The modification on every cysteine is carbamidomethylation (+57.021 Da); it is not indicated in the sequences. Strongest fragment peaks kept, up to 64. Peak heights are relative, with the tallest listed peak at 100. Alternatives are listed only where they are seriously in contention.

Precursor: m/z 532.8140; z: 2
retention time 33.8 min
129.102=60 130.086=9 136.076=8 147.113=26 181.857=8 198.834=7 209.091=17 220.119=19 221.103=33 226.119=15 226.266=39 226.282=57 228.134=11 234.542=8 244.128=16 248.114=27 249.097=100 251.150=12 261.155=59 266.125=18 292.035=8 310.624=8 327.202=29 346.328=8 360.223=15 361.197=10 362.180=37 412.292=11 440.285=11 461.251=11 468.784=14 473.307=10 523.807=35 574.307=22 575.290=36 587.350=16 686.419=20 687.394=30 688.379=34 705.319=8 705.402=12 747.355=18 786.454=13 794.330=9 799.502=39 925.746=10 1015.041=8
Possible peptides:
1. QHLVNLVNK, 99%
Chemical formula: C47H81N15O13
Precursor mass error: -0.4 ppm
Intensity explained: 71%
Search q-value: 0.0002
Source protein: Eukaryotic translation initiation factor 3 subunit A (CHLRE_13g564250v5, A0A2K3CZ51)
Location: 210-218
Organism: Chlamydomonas reinhardtii
Annotated peaks: b2-NH3 at 249.097, y1-H2O at 129.102, y2 at 261.155, y7 at 799.502, b3-NH3 at 362.180, b5-NH3 at 575.290, precursor-H2O++ at 523.807, b6-NH3 at 688.379, b6-H2O at 687.394, LVN internal at 327.202, b2-H2O at 248.114, y1 at 147.113, b5-H2O at 574.307, y6 at 686.419, b2 at 266.125, y2-NH3 at 244.128, y5 at 587.350, y3 at 360.223, y8++ at 468.784, b7-H2O at 786.454, b6 at 705.402, HL internal at 251.150, LVNL internal at 440.285, NL internal at 228.134, b4-NH3 at 461.251, b3-H2O at 361.197, y4 at 473.307, y1-NH3 at 130.086

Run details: The study's record names Synechocystis sp. PCC 6803 and Chlamydomonas reinhardtii. Conditions of this sample: extract: co-immunoprecipitation eluate, in-gel trypsin digest. The proteins underwent trypsin digestion. Fragmentation was carried out by HCD.